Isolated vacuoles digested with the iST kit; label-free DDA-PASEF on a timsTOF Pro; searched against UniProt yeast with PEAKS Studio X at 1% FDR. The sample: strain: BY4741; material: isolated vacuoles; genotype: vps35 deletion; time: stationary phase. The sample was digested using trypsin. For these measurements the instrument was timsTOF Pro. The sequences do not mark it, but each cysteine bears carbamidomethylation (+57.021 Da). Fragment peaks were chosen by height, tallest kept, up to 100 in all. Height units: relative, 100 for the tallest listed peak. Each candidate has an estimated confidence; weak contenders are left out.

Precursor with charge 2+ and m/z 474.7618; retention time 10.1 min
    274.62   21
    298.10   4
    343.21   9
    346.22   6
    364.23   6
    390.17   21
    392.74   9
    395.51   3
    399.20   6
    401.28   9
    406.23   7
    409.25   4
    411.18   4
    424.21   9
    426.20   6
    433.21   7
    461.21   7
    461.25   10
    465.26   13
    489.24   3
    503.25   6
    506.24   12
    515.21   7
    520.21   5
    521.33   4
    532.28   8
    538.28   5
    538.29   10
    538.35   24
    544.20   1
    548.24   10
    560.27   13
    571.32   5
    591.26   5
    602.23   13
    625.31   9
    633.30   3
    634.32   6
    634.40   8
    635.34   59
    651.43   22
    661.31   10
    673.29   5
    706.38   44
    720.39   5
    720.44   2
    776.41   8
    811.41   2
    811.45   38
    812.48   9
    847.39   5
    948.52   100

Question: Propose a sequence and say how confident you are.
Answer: HCIHLLR (0.95)

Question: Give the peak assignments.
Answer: precursor = 948.52; y6 = 811.45; y4 = 538.35; y5 = 651.43; b4 2+ = 274.62; b4 = 548.24; y3 = 401.28; y5-NH3 = 634.40; y6 2+ = 406.23; int IHL = 364.23; y4-NH3 = 521.33; b3 = 411.18; b2 = 298.10

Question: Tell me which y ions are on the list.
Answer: y3, y4, y5 and y6.

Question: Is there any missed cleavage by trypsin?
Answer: Count: 0.

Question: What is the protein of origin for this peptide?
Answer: Vacuolar aminopeptidase 1 (APE1, P14904), residues 255 to 261.

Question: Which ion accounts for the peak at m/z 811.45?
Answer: Identity of m/z 811.45: y6 - the last 6 residues (CIHLLR), charge 1+.